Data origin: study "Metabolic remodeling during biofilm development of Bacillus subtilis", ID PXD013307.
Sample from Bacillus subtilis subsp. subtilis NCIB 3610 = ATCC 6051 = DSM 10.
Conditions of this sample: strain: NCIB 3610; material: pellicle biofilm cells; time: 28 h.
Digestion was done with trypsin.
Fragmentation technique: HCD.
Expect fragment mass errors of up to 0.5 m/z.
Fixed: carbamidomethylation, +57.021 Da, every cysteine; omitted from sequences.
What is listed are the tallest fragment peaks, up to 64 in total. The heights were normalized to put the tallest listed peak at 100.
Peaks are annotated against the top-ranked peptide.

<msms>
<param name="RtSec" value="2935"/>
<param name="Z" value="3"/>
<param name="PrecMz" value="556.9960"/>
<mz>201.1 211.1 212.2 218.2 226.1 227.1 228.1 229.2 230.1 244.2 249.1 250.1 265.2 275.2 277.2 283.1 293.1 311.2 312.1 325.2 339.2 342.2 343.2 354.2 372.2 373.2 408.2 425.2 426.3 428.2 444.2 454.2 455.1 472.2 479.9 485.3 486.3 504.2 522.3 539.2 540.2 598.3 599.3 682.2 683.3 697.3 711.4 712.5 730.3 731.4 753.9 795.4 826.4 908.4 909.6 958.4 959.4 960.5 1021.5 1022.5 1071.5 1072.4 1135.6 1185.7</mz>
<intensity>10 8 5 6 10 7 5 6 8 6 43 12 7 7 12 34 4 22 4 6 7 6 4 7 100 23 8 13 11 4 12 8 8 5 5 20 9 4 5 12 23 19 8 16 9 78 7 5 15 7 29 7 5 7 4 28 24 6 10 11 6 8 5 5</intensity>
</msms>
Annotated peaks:
- 218.2: y2
- 275.2: y3
- 372.2: y4
- 485.3: y5
- 598.3: y6
- 711.4: y7
- 697.3: y13++
- 277.2: b2
- 504.2: b4
- 730.3: b6
- 958.4: b8
- 479.9: b8++
- 1071.5: b9
- 201.1: y2-NH3
- 354.2: y4-H2O
- 249.1: a2
- 373.2: y4 13C
- 599.3: y6 13C
- 731.4: b6 13C
Likeliest peptide: YLARPEIDILIPGAK (confident, 99%)
Monoisotopic mass: 1667.9610 Da; Matched intensity: 48%; Bonds covered: 9 of 14; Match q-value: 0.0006; Organism: Bacillus subtilis; Neutral mass: 1667.966 Da; Cleavage: one end was not made by the enzyme; Order not fixed by the main ion series: Y1-L2, A3-R4, P5-E6, I7-D8, A14-K15